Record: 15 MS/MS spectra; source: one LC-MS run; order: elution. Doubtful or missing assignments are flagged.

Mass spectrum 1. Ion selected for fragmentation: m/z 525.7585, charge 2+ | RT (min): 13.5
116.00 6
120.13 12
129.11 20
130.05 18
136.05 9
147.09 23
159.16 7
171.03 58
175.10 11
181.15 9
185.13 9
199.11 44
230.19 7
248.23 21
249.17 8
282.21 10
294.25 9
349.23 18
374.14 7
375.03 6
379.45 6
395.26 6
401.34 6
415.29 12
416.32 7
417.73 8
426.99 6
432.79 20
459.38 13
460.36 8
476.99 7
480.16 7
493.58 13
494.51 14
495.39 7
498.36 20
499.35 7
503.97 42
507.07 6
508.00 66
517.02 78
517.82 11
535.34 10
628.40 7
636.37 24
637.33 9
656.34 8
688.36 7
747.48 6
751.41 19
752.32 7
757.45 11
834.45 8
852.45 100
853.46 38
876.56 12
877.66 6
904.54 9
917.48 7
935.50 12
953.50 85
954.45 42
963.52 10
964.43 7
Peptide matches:
1. PTTDTWTTK (0.99)
Explained intensity: 60%; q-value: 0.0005; Measured neutral mass: 1049.502 Da; Specificity: one end was not made by the enzyme
Ions assigned: y1-H2O (129.11), y1 (147.09), immonium W (159.16), a2 (171.03), b2-H2O (181.15), b2 (199.11), y2-H2O (230.19), y2 (248.23), b3-H2O (282.21), y3 (349.23), b4 (415.29), y7^2 (426.99), p-H2O^2 (517.02), y4 (535.34), y5 (636.37), y5+i (637.33), y6 (751.41), y6+i (752.32), y7-H2O (834.45), y7 (852.45), y7+i (853.46), b8 (904.54), y8-H2O (935.50), y8 (953.50), y8+i (954.45)

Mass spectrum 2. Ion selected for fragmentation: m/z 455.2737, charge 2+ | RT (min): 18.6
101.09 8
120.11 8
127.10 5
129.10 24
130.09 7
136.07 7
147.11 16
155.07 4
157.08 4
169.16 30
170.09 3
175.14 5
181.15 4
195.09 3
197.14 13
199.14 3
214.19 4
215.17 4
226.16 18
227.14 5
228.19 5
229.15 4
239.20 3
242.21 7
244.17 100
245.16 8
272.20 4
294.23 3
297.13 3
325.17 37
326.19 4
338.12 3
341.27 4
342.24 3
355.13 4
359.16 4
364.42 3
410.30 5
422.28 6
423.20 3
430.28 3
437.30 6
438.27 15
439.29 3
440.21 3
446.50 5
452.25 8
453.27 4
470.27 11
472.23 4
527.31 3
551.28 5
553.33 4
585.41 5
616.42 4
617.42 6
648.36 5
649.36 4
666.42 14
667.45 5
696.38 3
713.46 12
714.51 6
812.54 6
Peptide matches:
1. PVQIIDPK (0.99)
Explained intensity: 63%; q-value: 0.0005; Measured neutral mass: 908.533 Da; Specificity: one end was not made by the enzyme
Ions assigned: y1-H2O (129.10), y1 (147.11), a2 (169.16), b2 (197.14), y2-H2O (226.16), y2 (244.17), a3 (297.13), b3 (325.17), y3-H2O (341.27), y3 (359.16), a4 (410.30), b4 (438.27), b4+i (439.29), y4 (472.23), b5 (551.28), y5 (585.41), b6-H2O (648.36), b6 (666.42), b6+i (667.45), y6-NH3 (696.38), y6 (713.46), y6+i (714.51), y7 (812.54)

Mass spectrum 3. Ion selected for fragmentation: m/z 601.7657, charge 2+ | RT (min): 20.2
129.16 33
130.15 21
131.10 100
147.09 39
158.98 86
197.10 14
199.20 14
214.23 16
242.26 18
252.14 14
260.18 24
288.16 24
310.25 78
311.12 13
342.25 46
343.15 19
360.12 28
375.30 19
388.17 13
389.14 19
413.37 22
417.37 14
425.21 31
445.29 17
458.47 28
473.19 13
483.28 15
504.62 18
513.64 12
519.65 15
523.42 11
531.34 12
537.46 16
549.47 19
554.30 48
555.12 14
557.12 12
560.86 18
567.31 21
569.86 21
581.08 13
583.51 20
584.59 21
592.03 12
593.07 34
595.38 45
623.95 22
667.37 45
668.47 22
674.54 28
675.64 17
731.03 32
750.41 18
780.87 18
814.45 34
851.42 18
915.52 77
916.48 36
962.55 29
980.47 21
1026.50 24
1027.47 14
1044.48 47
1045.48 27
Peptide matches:
1. SAETM(ox)IEDYK (0.99)
Explained intensity: 53%; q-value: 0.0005; Measured neutral mass: 1201.517 Da; Specificity: one end was not made by the enzyme
Ions assigned: y1-H2O (129.16), a2 (131.10), y1 (147.09), b2 (158.98), a3 (260.18), b3 (288.16), y2 (310.25), b4 (389.14), y3 (425.21), y7^2 (458.47), y4 (554.30), y4+i (555.12), p-H2O^2 (593.07), y5 (667.37), y5+i (668.47), a7 (750.41), y6 (814.45), y7 (915.52), y7+i (916.48), y8-H2O (1026.50), y8 (1044.48), y8+i (1045.48)

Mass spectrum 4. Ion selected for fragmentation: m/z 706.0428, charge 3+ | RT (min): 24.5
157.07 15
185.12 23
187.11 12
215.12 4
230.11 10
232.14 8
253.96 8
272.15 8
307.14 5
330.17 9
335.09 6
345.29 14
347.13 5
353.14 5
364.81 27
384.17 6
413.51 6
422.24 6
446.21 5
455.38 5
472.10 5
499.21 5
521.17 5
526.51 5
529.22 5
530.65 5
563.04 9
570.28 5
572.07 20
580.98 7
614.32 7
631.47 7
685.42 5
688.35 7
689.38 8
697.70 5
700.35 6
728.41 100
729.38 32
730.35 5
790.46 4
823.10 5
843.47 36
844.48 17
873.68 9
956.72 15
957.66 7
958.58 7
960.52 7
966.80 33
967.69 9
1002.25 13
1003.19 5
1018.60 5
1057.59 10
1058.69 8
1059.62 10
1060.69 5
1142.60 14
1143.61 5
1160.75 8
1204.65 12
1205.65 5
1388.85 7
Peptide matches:
1. IASVTKTN(deam)GSVTIDPGTQPTK (0.90)
Explained intensity: 66%; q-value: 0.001; Measured neutral mass: 2115.107 Da
Ions assigned: b2 (185.12), y2-H2O (230.11), b3 (272.15), y3 (345.29), y7^2 (364.81), y8^2 (422.24), b12-H2O^2 (572.07), b12^2 (580.98), y6-NH3 (614.32), y6 (631.47), y7 (728.41), y7+i (729.38), y8 (843.47), y8+i (844.48), y17^2 (873.68), y9 (956.72), y9+i (957.66), b10 (960.52), y19^2 (966.80), y20^2 (1002.25), y10 (1057.59), y10+i (1058.69), b11 (1059.62), b11+i (1060.69), b12-H2O (1142.60), b12 (1160.75), b14 (1388.85)

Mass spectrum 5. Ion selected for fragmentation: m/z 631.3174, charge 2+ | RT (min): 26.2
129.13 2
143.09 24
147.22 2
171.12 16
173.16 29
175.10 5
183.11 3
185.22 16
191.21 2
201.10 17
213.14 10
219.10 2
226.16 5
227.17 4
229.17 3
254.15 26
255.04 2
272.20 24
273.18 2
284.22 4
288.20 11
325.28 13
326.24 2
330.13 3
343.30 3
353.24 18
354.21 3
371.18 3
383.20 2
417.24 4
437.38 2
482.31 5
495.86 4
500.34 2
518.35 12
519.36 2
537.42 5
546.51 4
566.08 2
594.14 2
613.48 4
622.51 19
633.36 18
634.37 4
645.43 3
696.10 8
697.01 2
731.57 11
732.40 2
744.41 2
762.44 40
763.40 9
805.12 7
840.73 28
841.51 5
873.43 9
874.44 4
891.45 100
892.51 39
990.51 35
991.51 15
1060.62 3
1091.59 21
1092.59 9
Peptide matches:
1. GLTVEQ(deam)DTELR (0.98)
Explained intensity: 68%; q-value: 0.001; Measured neutral mass: 1260.620 Da
Ions assigned: a2 (143.09), b2 (171.12), y1 (175.10), b3-H2O (254.15), b3 (272.20), y2 (288.20), a4 (343.30), b4-H2O (353.24), b4 (371.18), y3 (417.24), b5-H2O (482.31), y8^2 (495.86), y4 (518.35), y4+i (519.36), p-H2O^2 (622.51), y5 (633.36), y5+i (634.37), y6 (762.44), y6+i (763.40), y7-H2O (873.43), y7 (891.45), y7+i (892.51), y8 (990.51), y8+i (991.51), y9 (1091.59), y9+i (1092.59)

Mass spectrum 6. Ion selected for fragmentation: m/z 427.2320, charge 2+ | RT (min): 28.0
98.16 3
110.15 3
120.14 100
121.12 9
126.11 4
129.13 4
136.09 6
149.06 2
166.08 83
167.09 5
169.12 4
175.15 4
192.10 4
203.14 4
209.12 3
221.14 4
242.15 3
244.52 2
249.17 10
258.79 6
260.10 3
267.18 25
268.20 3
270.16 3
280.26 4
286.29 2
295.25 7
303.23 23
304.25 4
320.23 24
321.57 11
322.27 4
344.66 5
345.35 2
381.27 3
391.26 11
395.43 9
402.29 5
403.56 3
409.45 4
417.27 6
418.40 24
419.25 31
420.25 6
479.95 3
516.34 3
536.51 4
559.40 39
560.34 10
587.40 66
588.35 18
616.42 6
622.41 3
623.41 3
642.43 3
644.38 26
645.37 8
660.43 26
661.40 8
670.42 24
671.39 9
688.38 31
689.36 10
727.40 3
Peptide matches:
1. YRVPATF (0.99)
Explained intensity: 71%; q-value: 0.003; Measured neutral mass: 852.449 Da; Specificity: one end was not made by the enzyme
Ions assigned: immonium F (120.14), y1 (166.08), y2-H2O (249.17), y2 (267.18), b2-NH3 (303.23), b2 (320.23), a3 (391.26), b3-NH3 (402.29), y4-H2O (417.27), p-H2O^2 (418.40), b3 (419.25), b3+i (420.25), a5 (559.40), b5 (587.40), b5+i (588.35), a6 (660.43), b6-H2O (670.42), b6 (688.38), b6+i (689.36)

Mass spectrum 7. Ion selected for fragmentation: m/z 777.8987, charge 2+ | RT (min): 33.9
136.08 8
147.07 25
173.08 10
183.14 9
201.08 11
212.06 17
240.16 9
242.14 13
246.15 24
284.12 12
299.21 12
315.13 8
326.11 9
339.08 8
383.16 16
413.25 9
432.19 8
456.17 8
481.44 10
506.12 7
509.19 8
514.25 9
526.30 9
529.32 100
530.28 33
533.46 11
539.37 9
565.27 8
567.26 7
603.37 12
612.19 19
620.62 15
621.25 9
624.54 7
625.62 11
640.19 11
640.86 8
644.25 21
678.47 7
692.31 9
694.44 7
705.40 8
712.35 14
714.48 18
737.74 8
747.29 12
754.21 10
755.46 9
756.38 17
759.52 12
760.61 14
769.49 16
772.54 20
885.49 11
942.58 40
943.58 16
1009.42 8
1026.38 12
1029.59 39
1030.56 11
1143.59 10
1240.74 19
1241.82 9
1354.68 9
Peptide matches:
1. LSGGPNSGLQDPWVK (0.99)
Explained intensity: 53%; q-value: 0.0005; Measured neutral mass: 1553.783 Da; Specificity: one end was not made by the enzyme
Ions assigned: y1 (147.07), a2 (173.08), b2-H2O (183.14), b2 (201.08), b3-H2O (240.16), y2 (246.15), b4 (315.13), y3 (432.19), b6-NH3 (509.19), b6 (526.30), y4 (529.32), y4+i (530.28), y5 (644.25), y6 (772.54), y7 (885.49), y8 (942.58), y8+i (943.58), b11-NH3 (1009.42), b11 (1026.38), y9 (1029.59), y9+i (1030.56), y10 (1143.59), y11 (1240.74), y11+i (1241.82), y13 (1354.68)

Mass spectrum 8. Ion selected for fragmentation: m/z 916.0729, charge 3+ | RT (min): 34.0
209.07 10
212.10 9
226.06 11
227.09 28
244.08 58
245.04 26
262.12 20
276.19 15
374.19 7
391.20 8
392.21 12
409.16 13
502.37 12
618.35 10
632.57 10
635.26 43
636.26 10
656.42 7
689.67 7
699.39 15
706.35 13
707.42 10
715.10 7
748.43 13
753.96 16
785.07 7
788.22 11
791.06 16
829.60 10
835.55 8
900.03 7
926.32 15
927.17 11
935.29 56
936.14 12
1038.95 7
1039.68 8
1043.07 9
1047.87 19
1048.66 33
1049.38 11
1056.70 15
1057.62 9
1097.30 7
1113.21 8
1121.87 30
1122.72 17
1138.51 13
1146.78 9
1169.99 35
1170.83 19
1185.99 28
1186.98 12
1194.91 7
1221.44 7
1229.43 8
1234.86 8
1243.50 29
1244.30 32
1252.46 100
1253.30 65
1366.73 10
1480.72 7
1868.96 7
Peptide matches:
1. DQPNTSMSRYDANKPATYAPEFQD (0.90)
Explained intensity: 40%; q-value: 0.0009; Measured neutral mass: 2745.197 Da; Specificity: one end was not made by the enzyme
Ions assigned: b2-H2O (226.06), b2-NH3 (227.09), b2 (244.08), y2 (262.12), y3-H2O (391.20), y3-NH3 (392.21), y3 (409.16), y5-NH3 (618.35), y5 (635.26), y5+i (636.26), y6 (706.35), b19-H2O^2 or b19-NH3^2 (1047.87), b19^2 (1056.70), y10 (1138.51), y20^2 (1146.78), b21^2 (1169.99), y22^2 (1252.46), b12 (1366.73), b13 (1480.72), y16-NH3 (1868.96)

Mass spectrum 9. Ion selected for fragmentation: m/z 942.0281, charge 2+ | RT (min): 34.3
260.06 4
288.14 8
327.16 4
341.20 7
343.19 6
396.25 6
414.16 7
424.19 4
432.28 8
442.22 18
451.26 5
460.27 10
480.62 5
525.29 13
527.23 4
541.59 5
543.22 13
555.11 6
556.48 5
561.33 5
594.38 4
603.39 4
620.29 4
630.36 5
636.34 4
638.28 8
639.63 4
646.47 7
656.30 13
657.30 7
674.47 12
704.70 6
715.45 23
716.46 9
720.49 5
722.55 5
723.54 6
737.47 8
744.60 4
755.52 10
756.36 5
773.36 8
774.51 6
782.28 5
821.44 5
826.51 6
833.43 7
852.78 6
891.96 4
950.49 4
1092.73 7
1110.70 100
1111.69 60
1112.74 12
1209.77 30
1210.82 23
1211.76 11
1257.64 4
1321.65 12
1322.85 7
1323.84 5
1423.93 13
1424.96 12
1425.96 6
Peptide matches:
1. TN(deam)GSVTIVPGIQPTKELK (0.85)
Explained intensity: 60%; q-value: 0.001; Measured neutral mass: 1882.042 Da
Ions assigned: b4-H2O (343.19), a5 (432.28), b5-H2O (442.22), b5 (460.27), b6-H2O (543.22), b6 (561.33), a7 (646.47), b7-H2O (656.30), b7 (674.47), y6 (715.45), y6+i (716.46), b8-H2O (755.52), b8 (773.36), y7-NH3 (826.51), y10-H2O (1092.73), y10 (1110.70), y10+i (1111.69), y11 (1209.77), y11+i (1210.82), y13 (1423.93), y13+i (1424.96)

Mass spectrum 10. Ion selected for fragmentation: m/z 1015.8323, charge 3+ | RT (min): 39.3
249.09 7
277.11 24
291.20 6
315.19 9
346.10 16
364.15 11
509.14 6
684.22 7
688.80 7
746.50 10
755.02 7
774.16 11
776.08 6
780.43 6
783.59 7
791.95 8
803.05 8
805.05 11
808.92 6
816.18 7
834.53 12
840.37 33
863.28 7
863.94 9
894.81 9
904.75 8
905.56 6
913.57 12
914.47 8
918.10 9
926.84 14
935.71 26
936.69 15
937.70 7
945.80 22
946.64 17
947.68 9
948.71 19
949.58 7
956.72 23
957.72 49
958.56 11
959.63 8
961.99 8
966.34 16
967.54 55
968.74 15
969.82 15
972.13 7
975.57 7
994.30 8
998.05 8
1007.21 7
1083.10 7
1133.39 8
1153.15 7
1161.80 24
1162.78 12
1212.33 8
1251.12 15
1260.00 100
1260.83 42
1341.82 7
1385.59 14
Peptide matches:
1. FESYPVGTTEVTWTATDANGNVTTKVQK at M+1 (0.40)
2. FESYPVGTTEVTWTATDANGN(deam)VTTKVQK (0.30)
3. FESYPVGTTEVTWTATDAN(deam)GNVTTKVQK (0.10)
4. FESYPVGTTEVTWTATDANGNVTTKVQ(deam)K (0.05)
Measured neutral mass: 3044.475 Da (M+1 peak)
Ions assigned (top candidate): a2 (249.09), b2 (277.11), b3-H2O (346.10), b3 (364.15), b4-H2O (509.14), b7 (780.43), y24^3 (840.37), b8-H2O (863.28), y25^3 (894.81), y17^2 (918.10), y18^2 (967.54), y21^2 (1133.39), y22^2 (1161.80), y24^2 (1260.00), b26^2 (1385.59)

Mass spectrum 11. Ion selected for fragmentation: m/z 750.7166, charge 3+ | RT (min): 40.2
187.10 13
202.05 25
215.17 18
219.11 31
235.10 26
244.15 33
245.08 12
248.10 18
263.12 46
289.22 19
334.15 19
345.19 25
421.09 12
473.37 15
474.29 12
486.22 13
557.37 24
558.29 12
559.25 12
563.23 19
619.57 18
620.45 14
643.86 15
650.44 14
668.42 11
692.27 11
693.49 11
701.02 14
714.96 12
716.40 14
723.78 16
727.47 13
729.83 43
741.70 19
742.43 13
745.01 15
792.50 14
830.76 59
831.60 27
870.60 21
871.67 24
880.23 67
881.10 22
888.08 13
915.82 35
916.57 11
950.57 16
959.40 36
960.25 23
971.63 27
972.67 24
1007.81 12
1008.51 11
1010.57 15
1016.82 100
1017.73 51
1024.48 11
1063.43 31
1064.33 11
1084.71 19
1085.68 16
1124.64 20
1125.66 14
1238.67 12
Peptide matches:
1. AM(ox)DSAVN(deam)DMTLITGQKPIVTK (0.60)
2. AM(ox)DSAVNDMTLITGQ(deam)KPIVTK (0.25)
Measured neutral mass: 2249.128 Da
Ions assigned (top candidate): b2 (219.11), y2 (248.10), b3 (334.15), b4 (421.09), y5 (557.37), y5+i (558.29), a6 (563.23), y6-NH3 (668.42), p-H2O^3 (745.01), y15^2 (830.76), y8 (870.60), y16^2 (880.23), y17^2 (915.82), y18^2 (959.40), y9 (971.63), y19^2 (1016.82), y10 (1084.71), y10+i (1085.68)

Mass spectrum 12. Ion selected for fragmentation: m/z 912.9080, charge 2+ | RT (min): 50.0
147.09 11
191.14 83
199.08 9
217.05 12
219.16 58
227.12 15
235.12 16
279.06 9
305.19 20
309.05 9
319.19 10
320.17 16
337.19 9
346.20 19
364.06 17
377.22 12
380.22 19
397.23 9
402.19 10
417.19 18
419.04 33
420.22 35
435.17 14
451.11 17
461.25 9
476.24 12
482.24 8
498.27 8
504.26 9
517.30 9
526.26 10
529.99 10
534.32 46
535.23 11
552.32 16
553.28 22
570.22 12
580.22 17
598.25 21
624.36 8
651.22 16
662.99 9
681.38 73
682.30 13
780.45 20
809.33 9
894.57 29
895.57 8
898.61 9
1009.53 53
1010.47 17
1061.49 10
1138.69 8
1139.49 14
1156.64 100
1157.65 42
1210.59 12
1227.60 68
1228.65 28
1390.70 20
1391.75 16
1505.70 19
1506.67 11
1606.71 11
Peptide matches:
1. AFTDYAFDNVFNN(deam)GTK (0.85)
2. AFTDYAFDNVFN(deam)NGTK (0.10)
Explained intensity: 69%; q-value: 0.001; Measured neutral mass: 1823.801 Da
Ions assigned (top candidate): y1 (147.09), a2 (191.14), b2 (219.16), y3 (305.19), b3 (320.17), y4-H2O (402.19), b4-H2O (417.19), y4 (420.22), b4 (435.17), y5-NH3 (517.30), y5 (534.32), y5+i (535.23), b5-H2O (580.22), b5 (598.25), y6 (681.38), y6+i (682.30), y7 (780.45), y8 (894.57), y8+i (895.57), y9 (1009.53), y9+i (1010.47), y10 (1156.64), y10+i (1157.65), y11-NH3 (1210.59), y11 (1227.60), y11+i (1228.65), y12 (1390.70), y12+i (1391.75), y13 (1505.70), y13+i (1506.67), y14 (1606.71)

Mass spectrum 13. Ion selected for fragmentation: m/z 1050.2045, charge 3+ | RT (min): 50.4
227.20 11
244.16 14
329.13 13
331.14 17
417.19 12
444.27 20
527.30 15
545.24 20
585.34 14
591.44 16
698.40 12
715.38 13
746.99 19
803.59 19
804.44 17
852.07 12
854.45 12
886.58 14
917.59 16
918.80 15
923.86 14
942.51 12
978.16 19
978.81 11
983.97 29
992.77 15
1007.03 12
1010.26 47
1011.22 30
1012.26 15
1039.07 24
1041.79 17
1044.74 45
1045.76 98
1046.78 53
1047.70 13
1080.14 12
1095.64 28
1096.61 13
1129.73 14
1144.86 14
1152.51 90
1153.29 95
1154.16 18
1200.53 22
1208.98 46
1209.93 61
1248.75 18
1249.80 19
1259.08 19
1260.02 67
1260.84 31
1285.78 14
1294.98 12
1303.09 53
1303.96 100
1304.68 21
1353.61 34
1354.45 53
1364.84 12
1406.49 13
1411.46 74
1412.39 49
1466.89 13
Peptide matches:
1. LSQDTSTINVANADINKDGSIDAVDFALLK (0.90)
Explained intensity: 30%; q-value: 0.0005; Measured neutral mass: 3147.592 Da; Specificity: one end was not made by the enzyme
Ions assigned: b3 (329.13), y4 or b4 (444.27), b5-H2O (527.30), b5 (545.24), y5 (591.44), b7-H2O (715.38), y15^2 (803.59), y17^2 (917.59), y19^2 (1010.26), y20^2 (1045.76), y22^2 (1152.51), y23^2 (1208.98), y12 (1248.75), y24^2 (1259.08), y25^2 (1303.09), y26^2 or b26^2 (1353.61)

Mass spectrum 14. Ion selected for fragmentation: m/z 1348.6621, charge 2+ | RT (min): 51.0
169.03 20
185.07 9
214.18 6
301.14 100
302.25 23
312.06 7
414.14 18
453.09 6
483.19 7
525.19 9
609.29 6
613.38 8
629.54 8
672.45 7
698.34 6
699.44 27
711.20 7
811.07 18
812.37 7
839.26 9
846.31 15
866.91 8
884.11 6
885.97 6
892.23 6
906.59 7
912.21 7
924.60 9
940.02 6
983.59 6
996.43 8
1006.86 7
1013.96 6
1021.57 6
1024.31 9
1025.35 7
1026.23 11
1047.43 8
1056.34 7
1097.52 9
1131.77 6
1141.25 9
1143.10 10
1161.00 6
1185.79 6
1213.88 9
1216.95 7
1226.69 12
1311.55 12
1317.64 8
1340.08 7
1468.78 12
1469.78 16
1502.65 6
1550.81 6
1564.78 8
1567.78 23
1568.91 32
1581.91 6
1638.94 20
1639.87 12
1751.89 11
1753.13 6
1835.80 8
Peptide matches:
1. AVSPAVTNADHYLEVALNSDAGSLPAGG (0.90)
Explained intensity: 37%; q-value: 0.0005; Measured neutral mass: 2695.310 Da; Specificity: one end was not made by the enzyme
Ions assigned: y4 (301.14), y5 (414.14), y6-H2O (483.19), b6 (525.19), b7-NH3 (609.29), y8 (629.54), y18^2 (885.97), b12 (1226.69), a13 or b27^2 (1311.55), b14 (1468.78), b15-NH3 (1550.81), b15 (1567.78), b16 (1638.94), b16+i (1639.87), b17 (1751.89)

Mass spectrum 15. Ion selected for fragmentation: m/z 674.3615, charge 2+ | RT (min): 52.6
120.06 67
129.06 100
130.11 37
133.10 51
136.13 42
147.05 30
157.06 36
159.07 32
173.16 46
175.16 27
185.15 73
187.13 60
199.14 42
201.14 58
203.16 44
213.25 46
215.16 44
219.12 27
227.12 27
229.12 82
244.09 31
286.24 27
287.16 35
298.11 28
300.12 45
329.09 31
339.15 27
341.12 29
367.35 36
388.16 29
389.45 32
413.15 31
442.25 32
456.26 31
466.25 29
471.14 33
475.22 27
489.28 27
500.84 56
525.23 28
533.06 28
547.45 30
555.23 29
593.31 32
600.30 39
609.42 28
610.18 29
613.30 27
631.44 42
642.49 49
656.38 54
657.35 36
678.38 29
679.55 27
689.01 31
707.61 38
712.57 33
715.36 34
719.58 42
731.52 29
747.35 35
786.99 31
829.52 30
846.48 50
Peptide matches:
1. VSGNEIFVLDALA (0.85)
Explained intensity: 20%; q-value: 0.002; Measured neutral mass: 1346.708 Da; Specificity: one end was not made by the enzyme
Ions assigned: immonium F (120.06), a2 (159.07), y2-H2O (185.15), b2 (187.13), y2 (203.16), b3 (244.09), b4-NH3 (341.12), b6 (600.30), b7 (747.35), b8-NH3 (829.52), b8 (846.48)

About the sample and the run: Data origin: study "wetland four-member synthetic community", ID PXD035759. A four-species synthetic wetland community (cellulolytic fermenter, sulfate reducer, hydrogenotrophic and acetoclastic methanogens) was grown on cellulose for 7 days, with or without daily sulfate addition, to study cross-feeding and the response to sulfate intrusion. Cell pellets lysed in SDS/DTT buffer at 60 °C, TCA/acetone precipitation, filter-aided sample preparation with Trypsin/LysC digestion; 2D-LC-MS/MS, label-free, on an Orbitrap instrument. Recorded for this sample: organism: Ruminiclostridium cellulolyticum + Desulfovibrio vulgaris + Methanospirillum hungatei + Methanosaeta concilii; strain: H10 + Hildenborough + JF-1 + GP6; material: cells (quad-culture cell pellet); medium: modified VM medium with 10 g/L cellulose. The digest was prepared with trypsin. Fragmentation by HCD; spectra measured on LTQ Orbitrap Elite. Fragments were measured at unit resolution, so match them within 0.5 m/z.